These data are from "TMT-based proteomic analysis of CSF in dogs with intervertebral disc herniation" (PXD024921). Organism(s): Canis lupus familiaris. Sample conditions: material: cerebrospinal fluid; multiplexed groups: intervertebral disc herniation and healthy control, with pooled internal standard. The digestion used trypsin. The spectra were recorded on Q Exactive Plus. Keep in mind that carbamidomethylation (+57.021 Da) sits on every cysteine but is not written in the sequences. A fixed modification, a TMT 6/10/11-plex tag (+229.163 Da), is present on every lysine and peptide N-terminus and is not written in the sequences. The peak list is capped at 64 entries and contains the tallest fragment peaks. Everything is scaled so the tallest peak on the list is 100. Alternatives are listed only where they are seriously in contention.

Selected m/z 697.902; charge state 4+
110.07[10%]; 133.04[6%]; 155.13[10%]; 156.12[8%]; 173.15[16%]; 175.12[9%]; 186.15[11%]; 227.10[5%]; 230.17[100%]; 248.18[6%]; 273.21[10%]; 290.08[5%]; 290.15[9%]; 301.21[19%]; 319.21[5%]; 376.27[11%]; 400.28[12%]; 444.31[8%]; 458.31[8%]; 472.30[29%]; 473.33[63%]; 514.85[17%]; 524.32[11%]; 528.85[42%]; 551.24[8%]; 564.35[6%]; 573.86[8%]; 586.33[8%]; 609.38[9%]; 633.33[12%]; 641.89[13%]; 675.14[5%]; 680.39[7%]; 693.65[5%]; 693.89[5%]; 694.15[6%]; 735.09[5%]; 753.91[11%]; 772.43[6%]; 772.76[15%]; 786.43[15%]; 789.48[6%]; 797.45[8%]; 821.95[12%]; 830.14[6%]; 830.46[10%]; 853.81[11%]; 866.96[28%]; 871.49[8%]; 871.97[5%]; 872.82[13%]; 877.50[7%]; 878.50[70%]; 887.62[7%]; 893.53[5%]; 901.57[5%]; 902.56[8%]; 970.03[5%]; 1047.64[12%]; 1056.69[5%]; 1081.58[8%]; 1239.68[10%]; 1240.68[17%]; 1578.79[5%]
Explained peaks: {"y1 +K": 376.27, "y2 +P": 473.33, "y4 +GK": 887.62, "y4++": 444.31, "y5 +C": 1047.64, "y5++": 524.32, "y6++ +V": 573.86, "y7++ +A": 609.38, "y9++ +CE": 753.91, "y11++ +PE": 866.96, "y13+++ +KL": 735.09, "y16+++ +VGE": 830.14, "b1 +A": 301.21, "b2 +V": 400.28, "b5++ +GEK": 472.30, "b6 +L": 1056.69, "b6++": 528.85, "b8++ +PE": 641.89, "b10++ +CE": 786.43, "b11++ +A": 821.95, "b12++ +V": 871.49, "b15+++ +CGK": 772.76, "a1": 273.21, "precursor-NH3++++": 693.65, "PE internal": 227.10, "EC internal": 290.08, "imm C(cam)": 133.04, "whole tag": 230.17, "precursor-NH3++++ 13C": 693.89, "precursor-NH3++++ 13C2": 694.15, "y16+++ 13C": 830.46}
Top candidate: AVGEKLPECEAVCGKPK
Certainty: high
Calculated monoisotopic mass: 2787.5798 Da
Explained intensity: 60%
Bond coverage: 12 of 16
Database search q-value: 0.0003
Observed mass: 2787.579 Da